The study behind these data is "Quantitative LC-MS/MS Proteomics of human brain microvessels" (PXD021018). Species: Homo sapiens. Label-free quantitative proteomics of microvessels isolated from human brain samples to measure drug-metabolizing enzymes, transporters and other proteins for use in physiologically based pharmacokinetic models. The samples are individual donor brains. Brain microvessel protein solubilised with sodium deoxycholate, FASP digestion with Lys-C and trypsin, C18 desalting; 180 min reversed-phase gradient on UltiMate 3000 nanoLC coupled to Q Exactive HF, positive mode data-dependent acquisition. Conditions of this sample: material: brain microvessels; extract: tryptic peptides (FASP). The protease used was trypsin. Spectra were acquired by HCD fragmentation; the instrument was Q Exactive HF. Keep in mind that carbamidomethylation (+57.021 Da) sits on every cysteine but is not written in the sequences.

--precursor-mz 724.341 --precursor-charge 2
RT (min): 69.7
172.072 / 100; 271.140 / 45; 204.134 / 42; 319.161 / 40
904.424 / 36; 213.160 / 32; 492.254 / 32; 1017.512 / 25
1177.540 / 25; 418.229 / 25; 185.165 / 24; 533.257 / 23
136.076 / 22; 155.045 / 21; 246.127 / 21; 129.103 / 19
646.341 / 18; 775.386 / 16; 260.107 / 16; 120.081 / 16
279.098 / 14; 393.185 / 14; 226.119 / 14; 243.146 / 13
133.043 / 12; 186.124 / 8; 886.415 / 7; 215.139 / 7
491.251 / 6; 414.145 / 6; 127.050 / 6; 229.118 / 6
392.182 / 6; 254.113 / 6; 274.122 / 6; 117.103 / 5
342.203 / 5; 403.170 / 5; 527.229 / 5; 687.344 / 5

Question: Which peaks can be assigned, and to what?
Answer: y1-H2O 129.103; imm C(cam) 133.043; b2-NH3 155.045; b2 172.072; y2-H2O 186.124; y2 204.134; internal ID 229.118; a3 243.146; internal CI-CO 246.127; b3-NH3 254.113; internal VC 260.107; b3 271.140; internal CI 274.122; y3 319.161; b4-NH3 414.145; y4 418.229; b5-NH3 527.229; y5 533.257; y6 646.341; y7 775.386; y8-H2O 886.415; y8 904.424; y9 1017.512; y10 1177.540

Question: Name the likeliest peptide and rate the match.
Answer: GNVCIEEIDVDGK
Probability: 99%

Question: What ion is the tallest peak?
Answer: At m/z 172.072: b2, corresponding to the first 2 residues (GN), charge 1+.

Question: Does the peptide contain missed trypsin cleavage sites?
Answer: Missed sites: 0.